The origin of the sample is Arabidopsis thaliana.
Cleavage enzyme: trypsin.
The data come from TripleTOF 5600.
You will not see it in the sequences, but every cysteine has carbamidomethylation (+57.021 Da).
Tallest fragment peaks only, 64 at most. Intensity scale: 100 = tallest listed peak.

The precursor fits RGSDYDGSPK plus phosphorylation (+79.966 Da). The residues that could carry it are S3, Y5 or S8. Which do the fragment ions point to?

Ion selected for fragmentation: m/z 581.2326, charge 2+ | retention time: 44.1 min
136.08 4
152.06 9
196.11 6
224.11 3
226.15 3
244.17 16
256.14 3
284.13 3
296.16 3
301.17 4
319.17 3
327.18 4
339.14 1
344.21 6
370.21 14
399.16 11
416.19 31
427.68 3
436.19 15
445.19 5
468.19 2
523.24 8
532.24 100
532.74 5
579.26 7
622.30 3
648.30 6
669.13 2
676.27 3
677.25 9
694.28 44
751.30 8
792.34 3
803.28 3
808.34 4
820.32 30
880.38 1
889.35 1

The site of modification is S8; the peptide is RGSDYDGS(ph)PK. The signal assigned to b(5) at 579.26, b(6) at 694.28 and b(7) at 751.30 is compatible with S8 and not with Y5. b(4) at 416.19, b(6) at 694.28 and b(7) at 751.30 will fit S8 but will not fit S3.

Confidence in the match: very high
Interpreted peaks: y(2) = 244.17; y(4) = 468.19; b(3) = 301.17; b(4) = 416.19; b(5) = 579.26; b(6) = 694.28; b(7) = 751.30; y(2)-H2O = 226.15; y(4)-H3PO4 = 370.21; y(6)-H3PO4 = 648.30; b(3)-NH3 = 284.13; b(4)-NH3 = 399.16; b(6)-H2O = 676.27; b(6)-NH3 = 677.25; b(8)-H3PO4 = 820.32; precursor-H3PO4^2+ = 532.24